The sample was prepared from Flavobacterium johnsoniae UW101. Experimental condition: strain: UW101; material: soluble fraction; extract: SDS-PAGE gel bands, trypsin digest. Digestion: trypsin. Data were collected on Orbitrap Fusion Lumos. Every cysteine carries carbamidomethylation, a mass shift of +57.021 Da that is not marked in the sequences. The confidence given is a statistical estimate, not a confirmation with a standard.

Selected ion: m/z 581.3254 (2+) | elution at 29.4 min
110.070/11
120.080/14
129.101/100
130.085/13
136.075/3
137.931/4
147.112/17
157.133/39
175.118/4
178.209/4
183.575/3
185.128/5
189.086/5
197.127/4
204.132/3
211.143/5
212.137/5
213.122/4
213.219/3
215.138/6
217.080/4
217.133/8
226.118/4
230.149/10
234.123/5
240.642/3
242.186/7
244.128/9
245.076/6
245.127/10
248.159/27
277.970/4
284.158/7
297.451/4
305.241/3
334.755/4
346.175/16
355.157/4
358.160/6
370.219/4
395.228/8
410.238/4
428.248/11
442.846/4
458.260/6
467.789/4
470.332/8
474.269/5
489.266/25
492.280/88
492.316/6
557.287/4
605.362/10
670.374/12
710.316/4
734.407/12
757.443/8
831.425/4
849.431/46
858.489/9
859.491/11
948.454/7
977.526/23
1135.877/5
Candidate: ALKDEIPFTK
Reliability: 0.99
Alternative assignments: nothing close
Mods: none | Calculated monoisotopic mass: 1160.6441 Da | Mass error: -6.8 ppm | Matched intensity: 76% | Organism: Flavobacterium johnsoniae | Measured neutral mass: 1160.636 Da
Assigned peaks:
120.080 → imm. F
129.101 → y1-18
130.085 → y1-17
147.112 → y1
157.133 → a2
185.128 → b2
211.143 → int IP
217.080 → int DE-28
217.133 → int PF-28
230.149 → y2-18
242.186 → int LK
244.128 → int KD
245.076 → int DE
245.127 → int PF
248.159 → y2
346.175 → int PFT
358.160 → int DEI
395.228 → y3
410.238 → b4-18
428.248 → b4
474.269 → y4-18
489.266 → y8(2+)
492.280 → y4
557.287 → b5
605.362 → y5
670.374 → b6
734.407 → y6
831.425 → y7-18
849.431 → y7
977.526 → y8